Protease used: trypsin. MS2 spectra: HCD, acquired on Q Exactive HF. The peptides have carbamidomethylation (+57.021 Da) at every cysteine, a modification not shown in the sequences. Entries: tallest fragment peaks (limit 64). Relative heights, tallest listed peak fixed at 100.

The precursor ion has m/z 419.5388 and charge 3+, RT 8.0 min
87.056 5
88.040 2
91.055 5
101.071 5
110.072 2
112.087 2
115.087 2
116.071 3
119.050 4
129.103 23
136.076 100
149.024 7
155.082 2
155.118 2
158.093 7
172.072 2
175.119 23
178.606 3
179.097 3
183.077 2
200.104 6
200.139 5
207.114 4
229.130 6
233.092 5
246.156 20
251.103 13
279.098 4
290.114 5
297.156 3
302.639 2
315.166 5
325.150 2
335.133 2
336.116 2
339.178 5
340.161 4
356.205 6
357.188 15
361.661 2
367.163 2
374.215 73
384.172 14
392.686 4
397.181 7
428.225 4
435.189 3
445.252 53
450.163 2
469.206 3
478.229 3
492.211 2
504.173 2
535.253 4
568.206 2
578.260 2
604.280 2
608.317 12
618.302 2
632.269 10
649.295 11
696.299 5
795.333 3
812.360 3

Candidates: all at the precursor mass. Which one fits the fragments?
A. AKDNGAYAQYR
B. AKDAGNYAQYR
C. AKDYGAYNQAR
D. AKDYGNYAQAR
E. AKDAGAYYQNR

Answer: D, AKDYGNYAQAR. In terms of matched b and y ions, the counts are 3 for A, 3 for B, 7 for C, 12 for D and 3 for E.

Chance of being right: 0.98
Peak labels: 87.056: imm. N; 88.040: imm. D; 101.071: imm. Q; 112.087: imm. R-NH3; 136.076: imm. Y; 158.093: y1-NH3; 172.072: internal GN; 175.119: y1; 179.097: y3-NH3^2+; 200.104: internal AQ; 200.139: b2; 229.130: y2-NH3; 246.156: y2; 251.103: internal DY-CO; 279.098: internal DY; 297.156: b3-H2O; 315.166: b3; 325.150: b6^2+; 335.133: internal YGN; 356.205: y3-H2O; 357.188: y3-NH3; 374.215: y3; 428.225: y4-NH3; 445.252: y4; 450.163: internal DYGN; 478.229: b4; 535.253: b5; 608.317: y5; 632.269: b6-NH3; 649.295: b6; 795.333: b7-NH3; 812.360: b7